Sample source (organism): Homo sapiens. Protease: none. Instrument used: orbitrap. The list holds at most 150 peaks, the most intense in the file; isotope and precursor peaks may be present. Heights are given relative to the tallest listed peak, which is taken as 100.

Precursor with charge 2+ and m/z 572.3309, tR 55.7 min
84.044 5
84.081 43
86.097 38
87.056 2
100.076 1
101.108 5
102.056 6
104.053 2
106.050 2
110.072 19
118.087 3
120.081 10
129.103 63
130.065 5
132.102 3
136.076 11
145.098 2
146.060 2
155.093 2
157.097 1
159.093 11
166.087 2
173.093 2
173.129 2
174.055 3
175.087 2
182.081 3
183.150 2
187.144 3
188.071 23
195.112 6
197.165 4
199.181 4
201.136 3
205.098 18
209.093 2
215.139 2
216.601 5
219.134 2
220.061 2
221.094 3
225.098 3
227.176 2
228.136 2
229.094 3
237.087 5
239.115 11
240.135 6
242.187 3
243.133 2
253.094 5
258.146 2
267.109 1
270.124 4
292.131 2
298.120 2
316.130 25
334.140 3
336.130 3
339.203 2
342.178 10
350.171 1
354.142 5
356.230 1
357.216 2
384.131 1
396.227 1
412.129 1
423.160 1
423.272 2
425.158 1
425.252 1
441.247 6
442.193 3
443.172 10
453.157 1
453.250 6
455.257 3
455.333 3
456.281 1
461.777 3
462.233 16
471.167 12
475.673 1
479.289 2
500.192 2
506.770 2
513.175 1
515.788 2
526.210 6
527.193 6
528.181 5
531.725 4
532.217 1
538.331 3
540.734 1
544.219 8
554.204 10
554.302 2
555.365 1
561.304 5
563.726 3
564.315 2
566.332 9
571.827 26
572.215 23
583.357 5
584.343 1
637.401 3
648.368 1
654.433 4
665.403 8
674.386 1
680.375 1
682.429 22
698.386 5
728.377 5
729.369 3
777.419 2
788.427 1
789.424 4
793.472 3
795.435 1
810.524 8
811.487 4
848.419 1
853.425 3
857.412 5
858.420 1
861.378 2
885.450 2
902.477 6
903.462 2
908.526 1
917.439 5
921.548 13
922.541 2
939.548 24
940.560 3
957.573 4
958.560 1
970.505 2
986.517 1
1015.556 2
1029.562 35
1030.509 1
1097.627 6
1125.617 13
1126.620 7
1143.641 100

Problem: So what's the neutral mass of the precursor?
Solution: 1142.647 Da, which is the difference m/z − 1.00728 multiplied by 2.

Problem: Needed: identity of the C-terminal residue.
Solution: The residue is tryptophan (W).

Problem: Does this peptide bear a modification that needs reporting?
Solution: No, there is none to report.

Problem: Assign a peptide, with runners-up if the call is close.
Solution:
#1 KLNNLVKEW - confident

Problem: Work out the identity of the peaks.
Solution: y1 = 205.098, y2 = 334.140, y3 = 462.233, y4 = 561.304, y5 = 674.386, y6 = 788.427, y7 = 902.477, y8 = 1015.556, b2 = 242.187, b3 = 356.230, b5 = 583.357, b6 = 682.429, b7 = 810.524, b8 = 939.548, y2-H2O = 316.130, y7-NH3 = 885.450, b3-NH3 = 339.203, b4-NH3 = 453.250, b5-NH3 = 566.332, b6-NH3 = 665.403, b8-H2O = 921.548, b8-NH3++ = 461.777, a1 = 101.108, a5 = 555.365, a6 = 654.433, internal-LNN = 342.178, internal-VKE = 357.216, internal-NNLV = 441.247, immonium E-H2O = 84.044, immonium K-NH3 = 84.081, immonium L/I = 86.097, immonium N = 87.056, immonium E = 102.056, immonium W = 159.093

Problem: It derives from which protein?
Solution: Poly(A) polymerase alpha (PAPOLA, P51003), residues 67 to 75; it is shared, with other genes numbering 2.

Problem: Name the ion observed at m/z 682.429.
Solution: The annotation at m/z 682.429 is b6, which stands for the first 6 residues (KLNNLV), charge 1+.